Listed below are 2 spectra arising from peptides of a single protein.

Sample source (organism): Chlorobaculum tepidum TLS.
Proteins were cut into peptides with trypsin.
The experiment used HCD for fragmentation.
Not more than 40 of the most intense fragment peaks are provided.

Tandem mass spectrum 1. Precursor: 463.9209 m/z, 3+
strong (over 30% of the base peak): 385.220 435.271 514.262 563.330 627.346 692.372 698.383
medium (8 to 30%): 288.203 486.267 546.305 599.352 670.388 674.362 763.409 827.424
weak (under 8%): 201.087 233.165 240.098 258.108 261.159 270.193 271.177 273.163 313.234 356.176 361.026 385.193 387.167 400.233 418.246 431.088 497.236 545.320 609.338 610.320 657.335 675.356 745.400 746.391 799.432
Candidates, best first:
#1 RLDELAEQFIR, probability 99%
Peak annotations: 288.203 (y2), 435.271 (y3), 563.330 (y4), 692.372 (y5), 763.409 (y6), 270.193 (b2), 385.220 (b3), 514.262 (b4), 627.346 (b5), 698.383 (b6), 827.424 (b7), 271.177 (y2-NH3), 418.246 (y3-NH3), 545.320 (y4-H2O), 546.305 (y4-NH3), 674.362 (y5-H2O), 745.400 (y6-H2O), 497.236 (b4-NH3), 609.338 (b5-H2O), 610.320 (b5-NH3), 486.267 (a4), 599.352 (a5), 670.388 (a6), 799.432 (a7), 201.087 (int(AE)), 233.165 (int(FI-CO)), 240.098 (int(EQ-H2O)), 258.108 (int(EQ)), 261.159 (int(FI))

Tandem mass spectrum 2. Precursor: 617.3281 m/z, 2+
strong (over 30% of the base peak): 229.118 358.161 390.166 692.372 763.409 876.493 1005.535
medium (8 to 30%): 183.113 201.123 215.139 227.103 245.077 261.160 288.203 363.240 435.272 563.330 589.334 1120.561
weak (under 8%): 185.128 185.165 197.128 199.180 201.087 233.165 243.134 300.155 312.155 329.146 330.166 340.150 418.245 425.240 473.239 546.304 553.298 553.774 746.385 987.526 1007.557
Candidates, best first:
#1 LDELAEQFIR, probability 99%
Peak annotations: 288.203 (y2), 435.272 (y3), 563.330 (y4), 692.372 (y5), 763.409 (y6), 876.493 (y7), 1005.535 (y8), 1120.561 (y9), 229.118 (b2), 358.161 (b3), 418.245 (y3-NH3), 546.304 (y4-NH3), 746.385 (y6-NH3), 987.526 (y8-H2O), 340.150 (b3-H2O), 201.123 (a2), 330.166 (a3), 185.128 (int(LA)), 201.087 (int(AE)), 215.139 (int(EL-CO)), 233.165 (int(FI-CO)), 243.134 (int(EL)), 245.077 (int(DE)), 261.160 (int(FI)), 329.146 (int(AEQ))

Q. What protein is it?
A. Methionine aminopeptidase (map, Q8KAJ2).

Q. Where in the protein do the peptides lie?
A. RLDELAEQFIR (39-49), LDELAEQFIR (40-49).

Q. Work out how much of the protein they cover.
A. Together they cover 11 out of 257 residues (4%).